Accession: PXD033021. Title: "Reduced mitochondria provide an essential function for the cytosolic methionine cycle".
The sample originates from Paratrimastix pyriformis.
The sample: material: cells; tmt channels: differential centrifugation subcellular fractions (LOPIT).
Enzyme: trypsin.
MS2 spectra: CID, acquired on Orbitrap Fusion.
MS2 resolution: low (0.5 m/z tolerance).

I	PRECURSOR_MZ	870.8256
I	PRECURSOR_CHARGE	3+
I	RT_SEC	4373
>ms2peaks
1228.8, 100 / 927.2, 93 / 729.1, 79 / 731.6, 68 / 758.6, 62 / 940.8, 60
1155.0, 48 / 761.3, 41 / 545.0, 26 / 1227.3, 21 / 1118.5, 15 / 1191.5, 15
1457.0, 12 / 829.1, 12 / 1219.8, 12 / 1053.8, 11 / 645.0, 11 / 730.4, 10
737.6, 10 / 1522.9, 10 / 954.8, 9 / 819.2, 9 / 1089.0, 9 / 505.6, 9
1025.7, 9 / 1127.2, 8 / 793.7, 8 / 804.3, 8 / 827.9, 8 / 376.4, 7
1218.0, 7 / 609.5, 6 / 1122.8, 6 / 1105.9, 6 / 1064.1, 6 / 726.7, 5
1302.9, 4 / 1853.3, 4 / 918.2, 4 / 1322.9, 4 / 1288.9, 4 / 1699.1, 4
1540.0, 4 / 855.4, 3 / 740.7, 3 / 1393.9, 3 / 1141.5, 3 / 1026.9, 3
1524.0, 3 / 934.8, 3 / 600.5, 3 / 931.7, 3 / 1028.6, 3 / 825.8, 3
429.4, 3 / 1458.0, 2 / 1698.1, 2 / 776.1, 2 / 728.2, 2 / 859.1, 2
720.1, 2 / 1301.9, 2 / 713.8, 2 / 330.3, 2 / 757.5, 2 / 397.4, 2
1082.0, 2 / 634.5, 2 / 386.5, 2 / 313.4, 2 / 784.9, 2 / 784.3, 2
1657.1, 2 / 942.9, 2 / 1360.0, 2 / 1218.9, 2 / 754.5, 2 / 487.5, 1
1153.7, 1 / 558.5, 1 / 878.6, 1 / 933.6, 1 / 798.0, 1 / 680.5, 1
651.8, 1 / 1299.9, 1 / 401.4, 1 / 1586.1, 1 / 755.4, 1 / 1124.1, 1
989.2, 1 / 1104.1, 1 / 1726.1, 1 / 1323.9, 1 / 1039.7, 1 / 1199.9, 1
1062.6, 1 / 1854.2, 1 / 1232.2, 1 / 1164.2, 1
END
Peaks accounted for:
330.3	b3
376.4	y1
505.6	y2
545.0	y5²⁺
609.5	y6²⁺
634.5	y3
645.0	y7²⁺
720.1	y9-H2O²⁺
729.1	y9²⁺
731.6	y4
737.6	y14³⁺
740.7	b5-H2O
758.6	b5
761.3	y15³⁺
793.7	y10²⁺
829.1	y11²⁺
918.2	y13-H2O²⁺
927.2	y13²⁺
931.7	b14-H2O²⁺
940.8	b14²⁺
954.8	b7
1025.7	b8
1053.8	b16²⁺
1089.0	y5
1105.9	y14²⁺
1118.5	b17²⁺
1141.5	y15²⁺
1155.0	b9
1218.0	y6
1218.9	y6 iso1
1288.9	y7
1322.9	b11
1323.9	b11 iso1
1393.9	b12
1457.0	y9
1458.0	y9 iso1
1522.9	b13
1524.0	b13 iso1
1586.1	y10
1657.1	y11
1853.3	y13
1854.2	y13 iso1
Assignment: (ac)-SAEAK(tmt)PVAEPAAEK(tmt)PEEK(tmt)
Estimated probability: 99%
Mods: acetylation on the N-terminus, a TMT 6/10/11-plex tag on K5, a TMT 6/10/11-plex tag on K14 and a TMT 6/10/11-plex tag on K18 | Mass error: +1.1 ppm | Intensity explained: 69% | Cleavages seen: 13 of 17 | Precursor neutral mass: 2609.455 Da | Order taken from the database: S1-E3, P6-V7, P10-A11